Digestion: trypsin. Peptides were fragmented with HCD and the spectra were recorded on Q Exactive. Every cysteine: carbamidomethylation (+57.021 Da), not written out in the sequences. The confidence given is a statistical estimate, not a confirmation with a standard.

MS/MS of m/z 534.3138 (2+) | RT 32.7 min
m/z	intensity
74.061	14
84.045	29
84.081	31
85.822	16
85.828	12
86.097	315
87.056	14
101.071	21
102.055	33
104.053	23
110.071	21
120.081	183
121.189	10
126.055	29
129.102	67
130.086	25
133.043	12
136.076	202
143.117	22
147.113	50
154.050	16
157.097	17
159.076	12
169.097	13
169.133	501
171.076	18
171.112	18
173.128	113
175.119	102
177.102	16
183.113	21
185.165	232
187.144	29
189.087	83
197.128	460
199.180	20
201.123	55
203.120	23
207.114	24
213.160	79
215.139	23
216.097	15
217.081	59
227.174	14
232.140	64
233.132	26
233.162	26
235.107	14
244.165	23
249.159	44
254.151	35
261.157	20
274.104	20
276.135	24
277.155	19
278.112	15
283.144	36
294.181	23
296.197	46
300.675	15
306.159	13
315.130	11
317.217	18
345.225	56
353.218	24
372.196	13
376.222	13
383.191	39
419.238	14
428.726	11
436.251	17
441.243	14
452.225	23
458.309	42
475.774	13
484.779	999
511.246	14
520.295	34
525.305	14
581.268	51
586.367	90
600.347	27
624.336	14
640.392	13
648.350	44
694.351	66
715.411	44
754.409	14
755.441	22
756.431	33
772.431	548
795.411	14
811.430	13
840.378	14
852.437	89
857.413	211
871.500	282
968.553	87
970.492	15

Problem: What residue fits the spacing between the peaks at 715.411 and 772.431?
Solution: The gap comes to 57.020. The residue that fits is glycine (G), residue mass 57.021.

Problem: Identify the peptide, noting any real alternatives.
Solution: VPVGEQILGR (prob. 99%)

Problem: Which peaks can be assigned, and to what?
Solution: imm. E-H2O 84.045; imm. L/I 86.097; imm. Q 101.071; imm. E 102.055; internal-VG-CO 129.102; internal-LG-CO 143.117; internal-VG 157.097; a2 169.133; internal-LG 171.112; y1 175.119; b2 197.128; internal-IL-CO 199.180; internal-IL 227.174; y2 232.140; internal-PVG 254.151; b3 296.197; internal-GEQ 315.130; y3 345.225; b4 353.218; internal-PVGE 383.191; y8^2+ 436.251; y4 458.309; y9-H2O^2+ 475.774; y9^2+ 484.779; p-H2O^2+ 525.305; y5 586.367; internal-PVGEQI 624.336; y6 715.411; y7 772.431; y8 871.500; y9 968.553

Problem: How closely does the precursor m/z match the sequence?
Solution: Against the calculated m/z of 534.3140, the error is -0.4 ppm.

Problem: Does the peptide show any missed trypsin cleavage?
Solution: It has none.

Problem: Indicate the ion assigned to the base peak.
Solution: What appears at m/z 484.779 is y9^2+, namely the last 9 residues (PVGEQILGR), charge 2+.

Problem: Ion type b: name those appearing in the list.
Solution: b2, b3 and b4.